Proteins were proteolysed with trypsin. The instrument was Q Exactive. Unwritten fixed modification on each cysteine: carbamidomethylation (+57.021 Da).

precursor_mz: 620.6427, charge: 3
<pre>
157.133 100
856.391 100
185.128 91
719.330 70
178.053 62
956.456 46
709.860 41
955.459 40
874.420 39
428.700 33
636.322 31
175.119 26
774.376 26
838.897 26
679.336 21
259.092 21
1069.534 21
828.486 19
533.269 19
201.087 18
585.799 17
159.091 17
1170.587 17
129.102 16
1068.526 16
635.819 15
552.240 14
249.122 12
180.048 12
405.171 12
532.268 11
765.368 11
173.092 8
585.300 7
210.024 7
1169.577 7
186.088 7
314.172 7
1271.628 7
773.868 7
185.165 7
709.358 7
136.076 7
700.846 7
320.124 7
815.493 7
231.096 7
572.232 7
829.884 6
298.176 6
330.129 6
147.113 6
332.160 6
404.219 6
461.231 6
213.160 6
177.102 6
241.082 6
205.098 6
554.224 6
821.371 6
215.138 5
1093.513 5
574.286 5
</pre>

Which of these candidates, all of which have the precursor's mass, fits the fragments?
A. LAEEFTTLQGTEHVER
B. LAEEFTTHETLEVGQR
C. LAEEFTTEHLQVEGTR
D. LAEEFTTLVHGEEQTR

Choice D (LAEEFTTLVHGEEQTR).

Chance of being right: 99%
Peak assignments:
m/z 157.133: a2+
m/z 173.092: AE-CO internal
m/z 175.119: y1+
m/z 185.128: b2+
m/z 185.165: LV-CO internal
m/z 201.087: AE internal
m/z 213.160: LV internal
m/z 215.138: TL internal
m/z 231.096: EE-CO internal
m/z 241.082: EE-H2O internal
m/z 249.122: FT internal
m/z 259.092: EE internal
m/z 314.172: b3+
m/z 330.129: AEE internal
m/z 404.219: y3+
m/z 428.700: y7++
m/z 533.269: y4+
m/z 585.300: y10++
m/z 635.819: y11++
m/z 700.846: y12-NH3++
m/z 709.358: y12++
m/z 719.330: y6+
m/z 765.368: y13-NH3++
m/z 773.868: y13++
m/z 774.376: b7-H2O+
m/z 829.884: y14-NH3++
m/z 856.391: y7+
m/z 955.459: y8+
m/z 956.456: y8+ isotope
m/z 1169.577: y10+